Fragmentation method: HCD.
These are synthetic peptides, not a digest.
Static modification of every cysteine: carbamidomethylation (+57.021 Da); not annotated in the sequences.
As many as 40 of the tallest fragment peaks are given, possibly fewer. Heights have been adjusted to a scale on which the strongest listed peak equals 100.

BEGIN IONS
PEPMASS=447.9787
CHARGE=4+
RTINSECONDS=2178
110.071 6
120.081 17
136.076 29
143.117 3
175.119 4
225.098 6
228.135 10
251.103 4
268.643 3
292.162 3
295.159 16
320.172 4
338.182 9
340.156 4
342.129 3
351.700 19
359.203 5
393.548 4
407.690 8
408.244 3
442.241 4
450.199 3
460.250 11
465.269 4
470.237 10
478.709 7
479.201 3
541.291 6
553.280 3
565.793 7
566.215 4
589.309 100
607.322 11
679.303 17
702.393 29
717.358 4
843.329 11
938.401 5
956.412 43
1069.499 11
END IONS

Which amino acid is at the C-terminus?
It is arginine (R).

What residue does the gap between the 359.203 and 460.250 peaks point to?
The gap is 101.047, which matches threonine (T), residue mass 101.048.

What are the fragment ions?
  175.119 y1
  359.203 y3
  460.250 y4
  607.322 y5
  338.182 b3
  679.303 b6
  340.156 b6^2
  450.199 b8^2
  956.412 b9
  478.709 b9^2
  1069.499 b10
  442.241 y4-H2O
  589.309 y5-H2O
  295.159 y5-H2O^2
  702.393 y6-H2O
  351.700 y6-H2O^2
  408.244 y7-H2O^2
  465.269 y9-H2O^2
  717.358 y13-H2O^2
  320.172 b3-H2O
  938.401 b9-H2O
  225.098 internal SH
  228.135 internal GGL
  342.129 internal PED
  110.071 immonium H
  120.081 immonium F
  136.076 immonium Y

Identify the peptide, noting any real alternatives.
LSHPEDYGGLIFTSPR (99%)